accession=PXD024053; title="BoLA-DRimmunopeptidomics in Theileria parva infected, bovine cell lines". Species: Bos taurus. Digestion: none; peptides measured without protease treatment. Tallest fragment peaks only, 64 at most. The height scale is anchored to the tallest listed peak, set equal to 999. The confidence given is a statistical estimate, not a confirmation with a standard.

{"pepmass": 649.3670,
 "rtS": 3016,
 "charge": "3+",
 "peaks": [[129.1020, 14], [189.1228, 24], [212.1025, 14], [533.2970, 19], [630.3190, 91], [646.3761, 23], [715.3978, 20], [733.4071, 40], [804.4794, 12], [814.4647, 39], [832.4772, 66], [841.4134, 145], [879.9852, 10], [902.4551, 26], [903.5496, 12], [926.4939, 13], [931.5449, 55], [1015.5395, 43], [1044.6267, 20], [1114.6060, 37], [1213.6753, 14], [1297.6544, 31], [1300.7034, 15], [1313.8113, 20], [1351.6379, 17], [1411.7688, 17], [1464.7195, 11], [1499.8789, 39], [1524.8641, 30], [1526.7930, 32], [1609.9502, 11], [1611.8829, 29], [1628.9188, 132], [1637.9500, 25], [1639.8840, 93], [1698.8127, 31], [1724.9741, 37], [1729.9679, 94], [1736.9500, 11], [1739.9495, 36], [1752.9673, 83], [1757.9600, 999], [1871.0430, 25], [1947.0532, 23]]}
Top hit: APRAHLSVVLLRGEEELG
Conf.: 99%
Mods: none | Monoisotopic mass: 1945.0745 Da | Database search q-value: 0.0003 | Order taken from the database: A1-H5, L11-R12, G13-E14
Fragment ions:
  189.1228 y2
  533.2970 b5
  646.3761 b6
  715.3978 b7-H2O
  733.4071 b7
  804.4794 a8
  814.4647 b8-H2O
  832.4772 b8
  902.4551 y8
  903.5496 a9
  931.5449 b9
  1015.5395 y9
  1044.6267 b10
  1114.6060 y10
  1213.6753 y11
  1300.7034 y12
  1313.8113 b12
  1499.8789 b14
  1611.8829 b15-NH3
  1628.9188 b15
  1729.9679 a16
  1739.9495 b16-H2O
  1757.9600 b16
  1871.0430 b17